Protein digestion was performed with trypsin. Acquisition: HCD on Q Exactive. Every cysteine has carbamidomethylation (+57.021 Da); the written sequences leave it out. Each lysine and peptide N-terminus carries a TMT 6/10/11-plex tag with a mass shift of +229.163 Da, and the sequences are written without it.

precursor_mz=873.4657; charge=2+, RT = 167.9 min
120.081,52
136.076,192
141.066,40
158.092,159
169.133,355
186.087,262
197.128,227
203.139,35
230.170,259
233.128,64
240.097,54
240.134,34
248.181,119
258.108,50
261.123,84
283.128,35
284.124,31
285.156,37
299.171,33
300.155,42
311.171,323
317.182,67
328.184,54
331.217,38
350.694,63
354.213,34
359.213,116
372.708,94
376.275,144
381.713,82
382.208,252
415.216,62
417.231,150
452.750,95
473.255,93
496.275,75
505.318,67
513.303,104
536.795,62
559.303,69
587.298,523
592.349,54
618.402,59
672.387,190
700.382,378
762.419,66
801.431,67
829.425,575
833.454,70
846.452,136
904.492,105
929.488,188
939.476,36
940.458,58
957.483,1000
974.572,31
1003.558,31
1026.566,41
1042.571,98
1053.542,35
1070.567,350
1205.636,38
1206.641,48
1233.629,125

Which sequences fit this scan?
{"ENNIEQIYPVNAI": 0.99}

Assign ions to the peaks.
957.483 b6 | 829.425 b5 | 587.298 b3 | 700.382 b4 | 169.133 internal PV-CO | 1070.567 b7 | 311.171 internal PVN | 186.087 internal NA | 230.170 whole tag | 382.208 internal PVNA | 197.128 internal PV | 136.076 imm(Y) | 672.387 a4 | 929.488 a6 | 158.092 internal NA-CO | 1233.629 b8 | 359.213 b1 | 513.303 y5 | 1042.571 a7 | 473.255 b2 | 261.123 internal YP | 496.275 y5-NH3 | 559.303 a3 | 317.182 y3 | 801.431 a5 | 233.128 internal YP-CO | 940.458 b6-NH3 | 240.097 internal EQ-H2O | 258.108 internal EQ | 1206.641 a8 isotope | 300.155 y3-NH3 | 331.217 a1 | 1205.636 a8 | 285.156 internal VNA | 939.476 b6-H2O | 1053.542 b7-NH3 | 203.139 y2 | 299.171 y3-H2O

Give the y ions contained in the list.
y2, y3 and y5.